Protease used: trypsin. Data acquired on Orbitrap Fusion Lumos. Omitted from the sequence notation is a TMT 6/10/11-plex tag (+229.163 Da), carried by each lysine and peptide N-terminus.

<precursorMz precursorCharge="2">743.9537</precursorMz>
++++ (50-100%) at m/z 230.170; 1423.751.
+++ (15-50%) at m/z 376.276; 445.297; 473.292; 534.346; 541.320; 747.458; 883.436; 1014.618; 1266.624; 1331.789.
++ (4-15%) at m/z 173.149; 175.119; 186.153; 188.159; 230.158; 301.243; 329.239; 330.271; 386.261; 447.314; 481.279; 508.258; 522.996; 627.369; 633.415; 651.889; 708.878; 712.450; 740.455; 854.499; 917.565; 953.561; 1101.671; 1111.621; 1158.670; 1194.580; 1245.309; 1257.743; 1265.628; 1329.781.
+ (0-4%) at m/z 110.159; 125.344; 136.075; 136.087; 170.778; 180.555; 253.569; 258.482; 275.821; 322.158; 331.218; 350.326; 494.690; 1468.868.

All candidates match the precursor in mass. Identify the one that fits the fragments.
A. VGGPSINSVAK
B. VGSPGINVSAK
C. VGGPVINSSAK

VGSPGINVSAK (B). Matching the b and y ions to the spectrum gives 11 for A, 15 for B and 8 for C.

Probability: 99%
Interpreted peaks: cleaved tag = 230.170 | a1 = 301.243 | b1 = 329.239 | y1 = 376.276 | b2 = 386.261 | a3 = 445.297 | y2 = 447.314 | b3 = 473.292 | internal PGINV = 481.279 | y3 = 534.346 | b5 = 627.369 | y4 = 633.415 | b6 = 740.455 | y5 = 747.458 | b7 = 854.499 | y7 = 917.565 | b8 = 953.561 | y8 = 1014.618 | y10 = 1158.670